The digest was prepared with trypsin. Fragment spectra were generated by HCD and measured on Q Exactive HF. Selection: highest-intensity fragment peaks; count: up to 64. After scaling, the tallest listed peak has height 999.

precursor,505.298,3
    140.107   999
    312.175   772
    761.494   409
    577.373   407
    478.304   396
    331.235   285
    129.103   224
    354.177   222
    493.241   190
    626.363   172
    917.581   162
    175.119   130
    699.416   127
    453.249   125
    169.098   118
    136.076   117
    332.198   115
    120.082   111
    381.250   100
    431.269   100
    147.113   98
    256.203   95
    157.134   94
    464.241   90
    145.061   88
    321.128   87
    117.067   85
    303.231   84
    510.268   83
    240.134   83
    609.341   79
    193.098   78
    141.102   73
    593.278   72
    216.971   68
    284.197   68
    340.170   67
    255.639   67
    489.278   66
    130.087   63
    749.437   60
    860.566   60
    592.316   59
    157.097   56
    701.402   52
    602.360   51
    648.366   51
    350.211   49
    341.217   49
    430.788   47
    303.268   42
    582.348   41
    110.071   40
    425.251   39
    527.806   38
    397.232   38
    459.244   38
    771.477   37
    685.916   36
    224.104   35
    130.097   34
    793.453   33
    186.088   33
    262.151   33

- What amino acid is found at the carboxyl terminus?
  Lysine, i.e. K.

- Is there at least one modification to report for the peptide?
  Yes, the peptide is modified: propionylation on K10 and propionylation on K13.

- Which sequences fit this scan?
    GSPAANVGVK[Propionyl]VFK[Propionyl]K [probable, 90%]

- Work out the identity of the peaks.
  117.07 -> a2; 120.08 -> immonium F; 129.10 -> y1-18; 130.09 -> y1-17; 145.06 -> b2; 147.11 -> y1; 224.10 -> b3-18; 240.13 -> internal-PAA; 331.24 -> y2; 341.22 -> internal-GVK[Propionyl]; 354.18 -> internal-PAAN; 381.25 -> y5^2+; 430.79 -> y6^2+; 431.27 -> internal-K[Propionyl]VF; 453.25 -> internal-PAANV; 478.30 -> y3; 510.27 -> internal-PAANVG; 577.37 -> y4; 761.49 -> y5; 860.57 -> y6; 917.58 -> y7

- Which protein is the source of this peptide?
  Transthyretin (TTR, O46375, Bos taurus), residues 42 to 55.

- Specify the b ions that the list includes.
  b2.

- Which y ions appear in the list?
  y1, y2, y3, y4, y5, y6 and y7.